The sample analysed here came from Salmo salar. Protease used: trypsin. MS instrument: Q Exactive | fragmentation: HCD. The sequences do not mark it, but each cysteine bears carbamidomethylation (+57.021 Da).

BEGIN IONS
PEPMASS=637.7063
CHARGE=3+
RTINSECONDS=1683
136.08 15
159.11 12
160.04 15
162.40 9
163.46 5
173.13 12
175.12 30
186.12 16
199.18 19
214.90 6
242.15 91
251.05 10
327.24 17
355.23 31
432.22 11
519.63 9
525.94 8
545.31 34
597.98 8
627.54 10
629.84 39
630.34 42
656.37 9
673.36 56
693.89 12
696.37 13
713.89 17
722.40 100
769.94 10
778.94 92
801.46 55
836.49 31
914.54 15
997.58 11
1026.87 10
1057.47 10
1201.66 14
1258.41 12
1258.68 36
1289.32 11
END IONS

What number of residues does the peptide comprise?
It contains 18 residues.

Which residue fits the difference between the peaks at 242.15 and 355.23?
The residue mass of leucine or isoleucine (L/I) is 113.08, which matches the gap of 113.08.

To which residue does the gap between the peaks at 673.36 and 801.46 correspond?
Observed difference: 128.10. Matching residue: lysine (K). Residue mass: 128.09.

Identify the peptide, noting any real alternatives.
AGLIIGKGGETIKQLQER
Posterior probability: 99%

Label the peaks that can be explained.
175.12  y1
186.12  int(GK)
242.15  b3
327.24  a4
355.23  b4
432.22  y3
545.31  y4
629.84  y11++
630.34  y11++ isotope
673.36  y5
693.89  y12++
713.89  y13-NH3++
722.40  y13++
769.94  y14-H2O++
778.94  y14++
801.46  y6
914.54  y7
997.58  b11
1201.66  y10
1258.68  y11